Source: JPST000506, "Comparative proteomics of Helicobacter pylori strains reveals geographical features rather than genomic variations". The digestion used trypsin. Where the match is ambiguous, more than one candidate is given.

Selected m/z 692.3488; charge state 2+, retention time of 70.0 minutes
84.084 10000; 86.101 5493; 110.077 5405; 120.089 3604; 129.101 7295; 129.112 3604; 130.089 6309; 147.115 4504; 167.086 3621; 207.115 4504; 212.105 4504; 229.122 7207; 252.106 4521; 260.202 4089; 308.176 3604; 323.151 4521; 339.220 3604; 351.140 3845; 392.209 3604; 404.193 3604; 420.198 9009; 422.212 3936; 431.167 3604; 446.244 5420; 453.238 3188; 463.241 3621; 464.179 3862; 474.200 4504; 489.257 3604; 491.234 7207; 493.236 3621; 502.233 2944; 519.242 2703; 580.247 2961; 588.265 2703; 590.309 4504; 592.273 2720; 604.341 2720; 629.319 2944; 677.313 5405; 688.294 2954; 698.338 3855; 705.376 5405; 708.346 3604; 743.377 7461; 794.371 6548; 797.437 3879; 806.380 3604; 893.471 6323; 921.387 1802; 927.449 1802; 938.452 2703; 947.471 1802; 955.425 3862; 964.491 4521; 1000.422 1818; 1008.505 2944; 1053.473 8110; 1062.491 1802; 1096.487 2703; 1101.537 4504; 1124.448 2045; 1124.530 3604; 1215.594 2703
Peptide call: APNHAVSFNDAIK (99%)
Molecular formula: C61H94N18O19
Calculated mass: 1382.6943 Da
Mass error: -8.1 ppm
Protein match: GlutamylGlutaminyl-tRNA synthetase (gltX2, O25360)
Order taken from the database: A1-P2, N3-H4, S7-N9
Ion assignments: 420.198 (b4+), 1053.473 (b10+), 129.101 (y1-H2O+), 491.234 (b5+), 893.471 (y8+), 964.491 (y9+), 147.115 (y1+), 590.309 (b6+), 260.202 (y2+), 422.212 (internal-NHAV), 464.179 (internal-SFND), 463.241 (a5+), 404.193 (b8-NH3++), 806.380 (b8-H2O+), 1124.530 (b11+), 938.452 (b9+), 1215.594 (y11+), 947.471 (y9-NH3+)